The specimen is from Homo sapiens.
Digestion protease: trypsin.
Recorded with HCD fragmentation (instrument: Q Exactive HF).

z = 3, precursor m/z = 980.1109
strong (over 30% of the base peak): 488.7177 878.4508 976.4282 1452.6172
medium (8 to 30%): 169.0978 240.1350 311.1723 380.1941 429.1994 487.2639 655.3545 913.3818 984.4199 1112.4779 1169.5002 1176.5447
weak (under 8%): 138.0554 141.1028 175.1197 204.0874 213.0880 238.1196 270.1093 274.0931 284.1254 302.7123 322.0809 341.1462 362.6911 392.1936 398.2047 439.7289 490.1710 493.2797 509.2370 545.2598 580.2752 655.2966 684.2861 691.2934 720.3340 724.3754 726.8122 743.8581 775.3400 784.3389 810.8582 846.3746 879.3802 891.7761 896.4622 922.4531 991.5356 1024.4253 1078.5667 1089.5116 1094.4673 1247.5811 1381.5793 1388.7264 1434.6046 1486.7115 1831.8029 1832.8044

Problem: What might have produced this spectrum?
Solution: LGEEPEEEAQGPDAPAAASLPGS(ph)PAPSQR (confidence 0.99)

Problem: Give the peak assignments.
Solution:
175.1197  y1
487.2639  y4
655.3545  y6
879.3802  y8
976.4282  y9
488.7177  y9++
1089.5116  y10
545.2598  y10++
1176.5447  y11
1247.5811  y12
1486.7115  y15
743.8581  y15++
429.1994  b4
655.2966  b6
784.3389  b7
913.3818  b8
984.4199  b9
1112.4779  b10
1169.5002  b11
1381.5793  b13
1452.6172  b14
724.3754  y7-H3PO4
362.6911  y7-H3PO4++
878.4508  y9-H3PO4
439.7289  y9-H3PO4++
991.5356  y10-H3PO4
1078.5667  y11-H3PO4
1388.7264  y15-H3PO4
1094.4673  b10-H2O
1434.6046  b14-H2O
1831.8029  b19-H2O
141.1028  internal AP-CO
169.0978  internal AP
213.0880  internal PD
240.1350  internal APA
270.1093  internal GPD
284.1254  internal PDA
311.1723  internal APAA
322.0809  internal PGS(ph)
341.1462  internal GPDA
398.2047  internal PAAAS
490.1710  internal PGS(ph)PA
684.2861  internal PEEEAQ
1832.8044  b19-H2O 13C

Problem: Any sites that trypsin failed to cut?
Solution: Missed sites: 0.

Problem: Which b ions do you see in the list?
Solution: b4, b6, b7, b8, b9, b10, b11, b13 and b14.

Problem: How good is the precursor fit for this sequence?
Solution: The theoretical m/z is 980.1083, which gives an error of +2.7 ppm.

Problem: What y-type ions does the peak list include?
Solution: y1, y4, y6, y8, y9, y10, y11, y12 and y15.